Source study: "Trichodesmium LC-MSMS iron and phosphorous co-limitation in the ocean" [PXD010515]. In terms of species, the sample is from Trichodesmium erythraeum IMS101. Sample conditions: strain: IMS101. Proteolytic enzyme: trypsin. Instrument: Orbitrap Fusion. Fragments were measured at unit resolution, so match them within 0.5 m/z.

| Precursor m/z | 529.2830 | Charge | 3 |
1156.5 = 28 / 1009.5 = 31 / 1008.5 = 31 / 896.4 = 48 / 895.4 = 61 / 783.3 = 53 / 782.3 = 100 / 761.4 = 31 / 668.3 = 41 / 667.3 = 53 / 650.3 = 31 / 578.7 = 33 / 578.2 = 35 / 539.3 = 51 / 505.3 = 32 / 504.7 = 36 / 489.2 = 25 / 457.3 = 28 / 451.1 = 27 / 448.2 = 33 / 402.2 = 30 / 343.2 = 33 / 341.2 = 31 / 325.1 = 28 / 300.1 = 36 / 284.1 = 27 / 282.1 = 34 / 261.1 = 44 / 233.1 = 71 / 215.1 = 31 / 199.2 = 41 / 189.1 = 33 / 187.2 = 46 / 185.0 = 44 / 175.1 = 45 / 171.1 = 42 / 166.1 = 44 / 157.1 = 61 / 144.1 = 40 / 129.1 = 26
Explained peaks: 175.1 -> y1 | 402.2 -> y3 | 539.3 -> y4 | 667.3 -> y5 | 782.3 -> y6 | 895.4 -> y7 | 448.2 -> y7++ | 1008.5 -> y8 | 504.7 -> y8++ | 578.7 -> y9++ | 457.3 -> y11+++ | 157.1 -> y1-H2O | 325.1 -> y5-H2O++ | 300.1 -> b3-H2O | 451.1 -> b8-H2O++ | 189.1 -> a2 | 1156.5 -> a10 | 650.3 -> b11++ or y5-NH3 | 783.3 -> y6 iso1
Peptide: DTTLFLLDQHNLR
How sure: 0.99
Calculated mass: 1584.8260 Da
Matched intensity: 50%
Species: Trichodesmium erythraeum
Observed mass: 1584.827 Da